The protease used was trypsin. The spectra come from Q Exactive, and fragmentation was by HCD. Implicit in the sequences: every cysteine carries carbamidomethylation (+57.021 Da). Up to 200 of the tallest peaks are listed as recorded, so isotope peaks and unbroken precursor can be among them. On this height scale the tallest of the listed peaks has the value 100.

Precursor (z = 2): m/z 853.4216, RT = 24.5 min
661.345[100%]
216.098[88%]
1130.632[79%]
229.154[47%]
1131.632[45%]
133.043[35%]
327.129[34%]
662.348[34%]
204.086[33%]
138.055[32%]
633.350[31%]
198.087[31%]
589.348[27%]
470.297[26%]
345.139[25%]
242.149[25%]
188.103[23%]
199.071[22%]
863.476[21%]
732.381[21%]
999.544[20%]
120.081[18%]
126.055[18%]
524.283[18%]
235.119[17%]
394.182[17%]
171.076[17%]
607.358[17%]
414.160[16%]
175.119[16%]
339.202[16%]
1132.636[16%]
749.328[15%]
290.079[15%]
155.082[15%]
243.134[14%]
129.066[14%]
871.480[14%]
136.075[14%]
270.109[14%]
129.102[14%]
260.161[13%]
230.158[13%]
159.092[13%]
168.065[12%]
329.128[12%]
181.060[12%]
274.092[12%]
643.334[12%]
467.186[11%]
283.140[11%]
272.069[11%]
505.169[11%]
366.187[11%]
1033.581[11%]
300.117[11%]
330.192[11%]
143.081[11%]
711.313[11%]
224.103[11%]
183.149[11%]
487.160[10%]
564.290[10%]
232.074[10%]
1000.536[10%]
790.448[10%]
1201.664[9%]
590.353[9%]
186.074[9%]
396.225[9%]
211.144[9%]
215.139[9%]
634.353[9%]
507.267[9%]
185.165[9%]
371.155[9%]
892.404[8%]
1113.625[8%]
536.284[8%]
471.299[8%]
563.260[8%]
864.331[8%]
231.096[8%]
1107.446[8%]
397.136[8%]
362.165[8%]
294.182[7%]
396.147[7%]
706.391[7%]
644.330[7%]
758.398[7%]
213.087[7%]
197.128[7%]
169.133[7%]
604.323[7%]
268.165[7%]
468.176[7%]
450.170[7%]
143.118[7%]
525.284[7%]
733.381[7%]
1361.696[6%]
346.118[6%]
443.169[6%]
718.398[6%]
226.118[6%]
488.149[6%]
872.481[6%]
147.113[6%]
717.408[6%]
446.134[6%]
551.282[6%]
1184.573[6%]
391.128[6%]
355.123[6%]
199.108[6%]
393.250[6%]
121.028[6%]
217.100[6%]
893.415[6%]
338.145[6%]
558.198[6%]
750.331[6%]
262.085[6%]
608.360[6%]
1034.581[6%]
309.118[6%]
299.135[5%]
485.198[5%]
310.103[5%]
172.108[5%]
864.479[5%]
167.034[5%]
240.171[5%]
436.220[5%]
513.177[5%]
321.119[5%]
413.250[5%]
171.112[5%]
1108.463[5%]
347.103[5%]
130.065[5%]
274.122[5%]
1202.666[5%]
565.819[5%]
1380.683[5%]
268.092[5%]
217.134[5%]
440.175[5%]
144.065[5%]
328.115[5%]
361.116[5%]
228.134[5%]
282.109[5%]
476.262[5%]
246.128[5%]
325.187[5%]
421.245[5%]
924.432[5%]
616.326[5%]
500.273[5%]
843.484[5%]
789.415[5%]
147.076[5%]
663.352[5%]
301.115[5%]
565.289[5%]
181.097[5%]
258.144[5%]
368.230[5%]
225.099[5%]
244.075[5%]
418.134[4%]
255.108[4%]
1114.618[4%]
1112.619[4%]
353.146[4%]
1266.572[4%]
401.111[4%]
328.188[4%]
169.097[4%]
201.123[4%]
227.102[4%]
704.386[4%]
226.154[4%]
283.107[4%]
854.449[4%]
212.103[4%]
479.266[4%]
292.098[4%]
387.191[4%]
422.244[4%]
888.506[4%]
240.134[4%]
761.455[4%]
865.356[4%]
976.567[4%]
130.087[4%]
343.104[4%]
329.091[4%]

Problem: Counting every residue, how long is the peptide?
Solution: Length: 16 residues.

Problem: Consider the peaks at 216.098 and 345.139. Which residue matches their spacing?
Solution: Spacing 129.041 -> glutamate (E), residue mass 129.043.

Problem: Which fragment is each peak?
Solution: {"260.161": "y2", "470.297": "y4", "607.358": "y5", "863.476": "y8", "976.567": "y9", "1033.581": "y10", "1130.632": "y11", "565.819": "y11++", "1201.664": "y12", "1361.696": "y13", "216.098": "b2", "345.139": "b3", "505.169": "b4", "242.149": "y2-H2O", "243.134": "y2-NH3", "789.415": "y7-NH3", "198.087": "b2-H2O", "199.071": "b2-NH3", "327.129": "b3-H2O", "328.115": "b3-NH3", "487.160": "b4-H2O", "488.149": "b4-NH3", "558.198": "b5-H2O", "188.103": "a2", "226.118": "internal APG", "228.134": "internal GLG", "268.165": "internal PGL", "325.187": "internal PGLG", "329.128": "internal CAP", "339.202": "internal PLQ", "343.104": "internal ECA-H2O", "361.116": "internal ECA", "391.128": "internal TEC", "394.182": "internal GAQH", "396.225": "internal PGLGA", "476.262": "internal QHPL", "524.283": "internal PGLGAQ", "133.043": "C(cam) immonium", "217.100": "b2 13C", "471.299": "y4 13C", "525.284": "internal PGLGAQ 13C", "608.360": "y5 13C", "864.479": "y8 13C", "1034.581": "y10 13C", "1131.632": "y11 13C", "1132.636": "y11 13C2", "1202.666": "y12 13C"}

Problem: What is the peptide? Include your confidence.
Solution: NTECAPGLGAQHPLQL (prob. 99%)

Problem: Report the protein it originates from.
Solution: Tumor necrosis factor receptor superfamily member 11A (TNFRSF11A, Q9Y6Q6), residues 130 to 145.

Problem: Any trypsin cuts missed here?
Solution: There are none.